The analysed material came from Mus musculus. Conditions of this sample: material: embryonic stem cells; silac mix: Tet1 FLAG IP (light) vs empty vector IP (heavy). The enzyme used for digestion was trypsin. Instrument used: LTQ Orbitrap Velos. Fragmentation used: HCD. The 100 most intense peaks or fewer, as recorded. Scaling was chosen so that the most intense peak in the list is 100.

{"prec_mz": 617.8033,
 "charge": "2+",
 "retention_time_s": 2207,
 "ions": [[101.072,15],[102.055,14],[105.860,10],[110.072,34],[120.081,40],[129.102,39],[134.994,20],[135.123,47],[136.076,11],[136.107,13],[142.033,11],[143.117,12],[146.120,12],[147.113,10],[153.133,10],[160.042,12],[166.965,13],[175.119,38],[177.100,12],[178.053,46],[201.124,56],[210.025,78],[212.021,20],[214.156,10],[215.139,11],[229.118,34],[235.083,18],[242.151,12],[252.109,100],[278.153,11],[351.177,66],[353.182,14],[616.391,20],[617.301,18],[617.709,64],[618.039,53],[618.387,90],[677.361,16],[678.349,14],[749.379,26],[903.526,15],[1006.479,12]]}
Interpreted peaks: 147.11 y1 +K, 278.15 y2 +M, 678.35 y6, 749.38 y7 +A, 1006.48 y9 +EQ, 229.12 b2 +VE, 129.10 y1-H2O, 201.12 a2, 101.07 immonium Q, 102.06 immonium E
Likeliest peptide: VEEQATLDAMK - firm, 99%
Calculated mass: 1233.5911 Da; Mass error: +0.8 ppm; Matched intensity: 20%; Backbone bonds with an ion: 5 of 10; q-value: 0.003; Protein match: E3 ubiquitin-protein ligase TRIM35 (Trim35, Q8C006); Taxon: Mus musculus; Order not shown by the fragments: V1-E2, E3-Q4, T6-A9